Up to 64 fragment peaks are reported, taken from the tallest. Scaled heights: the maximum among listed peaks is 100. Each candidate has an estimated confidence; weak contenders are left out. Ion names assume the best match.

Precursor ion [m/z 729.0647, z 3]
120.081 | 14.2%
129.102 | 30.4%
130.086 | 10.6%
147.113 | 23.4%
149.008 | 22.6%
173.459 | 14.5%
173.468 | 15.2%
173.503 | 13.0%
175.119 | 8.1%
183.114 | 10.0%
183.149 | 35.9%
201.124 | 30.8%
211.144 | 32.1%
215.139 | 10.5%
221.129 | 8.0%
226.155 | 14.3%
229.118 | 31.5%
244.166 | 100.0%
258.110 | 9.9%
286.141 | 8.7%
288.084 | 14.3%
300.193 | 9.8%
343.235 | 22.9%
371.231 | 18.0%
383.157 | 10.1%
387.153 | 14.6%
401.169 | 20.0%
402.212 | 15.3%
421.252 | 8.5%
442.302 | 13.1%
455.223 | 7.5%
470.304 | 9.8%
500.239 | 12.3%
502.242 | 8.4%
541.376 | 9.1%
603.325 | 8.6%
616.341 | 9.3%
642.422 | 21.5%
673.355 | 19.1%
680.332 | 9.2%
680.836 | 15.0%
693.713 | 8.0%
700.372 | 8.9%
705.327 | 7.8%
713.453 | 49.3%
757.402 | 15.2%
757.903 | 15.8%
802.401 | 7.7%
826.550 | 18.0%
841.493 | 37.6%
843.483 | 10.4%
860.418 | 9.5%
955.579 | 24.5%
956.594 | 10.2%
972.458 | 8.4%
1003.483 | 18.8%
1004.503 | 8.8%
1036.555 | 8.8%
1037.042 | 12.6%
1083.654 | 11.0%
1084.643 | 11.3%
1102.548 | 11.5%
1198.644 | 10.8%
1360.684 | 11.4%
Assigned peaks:
244.166	y2
713.453	y7
229.118	b2
201.124	a2
129.102	y1-H2O
955.579	y9
147.113	y1
343.235	y3
642.422	y6
401.169	b4
1003.483	b9
371.231	ATVV internal
826.550	y8
680.836	b12 2+ isotope
387.153	DGDV internal
226.155	y2-H2O
288.084	DGD internal
442.302	y4
500.239	b5
1102.548	b10
1083.654	y10
130.086	y1-NH3
843.483	y15 2+
383.157	b4-H2O
258.110	QE internal
300.193	TVV internal
680.332	b12 2+
541.376	y5
1036.555	y19 2+
286.141	b3
502.242	b9 2+
Candidates:
* LDGDVLM(+15.99)KDVQEIATVVVPK (near certain)
Precursor error: +0.5 ppm
Matched intensity: 58%
Bond coverage: 16 of 19
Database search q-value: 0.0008

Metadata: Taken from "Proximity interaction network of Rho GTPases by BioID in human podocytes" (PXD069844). The biological material was derived from Homo sapiens. Experimental condition: material: immortalized podocytes, streptavidin pulldown. Enzyme used for proteolysis: trypsin. MS used: Orbitrap Fusion.